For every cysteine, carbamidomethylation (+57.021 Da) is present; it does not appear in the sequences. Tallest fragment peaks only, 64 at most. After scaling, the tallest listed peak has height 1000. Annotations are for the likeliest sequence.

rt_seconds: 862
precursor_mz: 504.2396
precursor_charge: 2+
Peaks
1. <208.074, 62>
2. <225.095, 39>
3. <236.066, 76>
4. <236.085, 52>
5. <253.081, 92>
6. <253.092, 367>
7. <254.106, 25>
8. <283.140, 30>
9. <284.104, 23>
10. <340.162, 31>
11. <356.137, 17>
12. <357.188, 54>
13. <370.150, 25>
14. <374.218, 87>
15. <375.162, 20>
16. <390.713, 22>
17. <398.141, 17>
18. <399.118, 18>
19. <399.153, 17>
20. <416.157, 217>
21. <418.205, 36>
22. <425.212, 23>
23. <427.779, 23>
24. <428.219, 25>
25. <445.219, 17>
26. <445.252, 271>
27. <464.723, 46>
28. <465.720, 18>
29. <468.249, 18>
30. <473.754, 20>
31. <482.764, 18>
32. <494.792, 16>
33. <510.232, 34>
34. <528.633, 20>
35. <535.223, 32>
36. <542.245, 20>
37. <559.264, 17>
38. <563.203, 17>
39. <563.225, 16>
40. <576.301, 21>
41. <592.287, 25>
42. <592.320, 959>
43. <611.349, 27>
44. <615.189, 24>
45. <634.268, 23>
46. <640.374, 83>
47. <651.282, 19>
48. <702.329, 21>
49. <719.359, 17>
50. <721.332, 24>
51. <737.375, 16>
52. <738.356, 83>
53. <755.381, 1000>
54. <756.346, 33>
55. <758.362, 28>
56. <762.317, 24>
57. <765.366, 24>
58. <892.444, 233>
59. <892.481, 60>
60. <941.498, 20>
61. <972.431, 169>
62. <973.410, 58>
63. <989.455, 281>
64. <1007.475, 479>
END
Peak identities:
374.22 y3 +QAR
445.25 y4 +A
592.32 y5 +F
755.38 y6 +Y
892.44 y7 +H
253.09 b2 +DH
416.16 b3 +Y
563.23 b4 +F
634.27 b5 +A
762.32 b6 +Q
357.19 y3-NH3
428.22 y4-NH3
738.36 y6-NH3
398.14 b3-H2O
225.10 a2
1007.48 parent
510.23 int YFAQ
Suggested sequence: DHYFAQAR
Posterior probability: 99%
Mods: none
Chemical formula: C45H62N14O13
Error: +2.5 ppm
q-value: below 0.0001
Order taken from the database: A7-R8

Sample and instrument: Sample species: Caulobacter vibrioides NA1000. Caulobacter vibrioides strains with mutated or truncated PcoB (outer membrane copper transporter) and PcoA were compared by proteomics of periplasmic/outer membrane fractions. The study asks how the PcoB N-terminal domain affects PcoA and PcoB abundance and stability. Recorded for this sample: strain: NA1000; medium: PYE. The protein sample was treated with trypsin for digestion. Recorded on timsTOF Pro.